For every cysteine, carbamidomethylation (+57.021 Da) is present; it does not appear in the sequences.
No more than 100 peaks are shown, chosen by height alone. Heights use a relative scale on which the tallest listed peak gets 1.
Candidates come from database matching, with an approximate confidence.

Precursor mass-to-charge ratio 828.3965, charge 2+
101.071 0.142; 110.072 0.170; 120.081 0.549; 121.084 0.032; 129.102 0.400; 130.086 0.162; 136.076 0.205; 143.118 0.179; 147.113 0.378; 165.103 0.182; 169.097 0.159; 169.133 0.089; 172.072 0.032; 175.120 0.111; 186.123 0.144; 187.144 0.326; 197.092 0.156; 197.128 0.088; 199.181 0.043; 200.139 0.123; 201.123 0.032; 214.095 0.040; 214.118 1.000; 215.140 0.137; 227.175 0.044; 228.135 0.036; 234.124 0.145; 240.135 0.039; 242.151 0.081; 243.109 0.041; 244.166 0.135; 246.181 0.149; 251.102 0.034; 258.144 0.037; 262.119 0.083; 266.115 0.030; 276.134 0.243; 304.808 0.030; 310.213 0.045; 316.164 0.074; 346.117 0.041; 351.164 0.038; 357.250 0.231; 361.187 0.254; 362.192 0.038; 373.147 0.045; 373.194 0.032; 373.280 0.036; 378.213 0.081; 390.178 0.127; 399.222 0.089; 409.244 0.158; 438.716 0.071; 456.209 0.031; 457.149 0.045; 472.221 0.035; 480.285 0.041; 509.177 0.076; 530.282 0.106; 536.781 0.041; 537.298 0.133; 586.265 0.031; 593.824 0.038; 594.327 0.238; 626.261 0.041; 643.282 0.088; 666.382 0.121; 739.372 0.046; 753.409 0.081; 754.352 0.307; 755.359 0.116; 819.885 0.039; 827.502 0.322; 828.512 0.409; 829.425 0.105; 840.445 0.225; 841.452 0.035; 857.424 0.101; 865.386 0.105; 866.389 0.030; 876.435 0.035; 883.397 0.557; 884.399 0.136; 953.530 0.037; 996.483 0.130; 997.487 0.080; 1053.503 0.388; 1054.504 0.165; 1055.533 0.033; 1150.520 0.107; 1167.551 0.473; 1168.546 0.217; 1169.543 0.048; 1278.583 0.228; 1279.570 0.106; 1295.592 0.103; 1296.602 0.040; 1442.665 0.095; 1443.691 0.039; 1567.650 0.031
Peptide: VNFQNGIECGGAYVK
Probability: 0.99
Theoretical neutral mass: 1654.7773 Da
From protein: Calnexin (CANX, P27824)
Position in protein: 152-166
Neutral mass: 1654.778 Da
Labelled peaks: immonium Q = 101.07; immonium F = 120.08; immonium F 13C = 121.08; y1-H2O = 129.10; y1-NH3 = 130.09; immonium Y = 136.08; y1 = 147.11; internal NG = 172.07; a2 = 186.12; b2-NH3 = 197.09; b2 = 214.12; internal NF-CO = 234.12; internal QN = 243.11; y2 = 246.18; internal NF = 262.12; internal FQ = 276.13; internal CGGA = 346.12; b3 = 361.19; b3 13C = 362.19; internal NFQ = 390.18; y3 = 409.24; b4-NH3 = 472.22; y4 = 480.29; y5 = 537.30; b5-NH3 = 586.27; y6 = 594.33; b6-NH3 = 643.28; y7 = 754.35; y7 13C = 755.36; p-NH3²⁺ = 819.89; y8-H2O = 865.39; y8-H2O 13C = 866.39; y8 = 883.40; y8 13C = 884.40; y9 = 996.48; y9 13C = 997.49; y10 = 1053.50; y10 13C = 1054.50; y11-NH3 = 1150.52; y11 = 1167.55; y11 13C = 1168.55; y11 13C2 = 1169.54; y12-NH3 = 1278.58; y12 = 1295.59; y12 13C = 1296.60; y13 = 1442.67

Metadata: Species of origin: Homo sapiens. Recorded for this sample: material: liver tissue; method: LC-MS/MS, Q Exactive HF. Note that fragmentation was by HCD.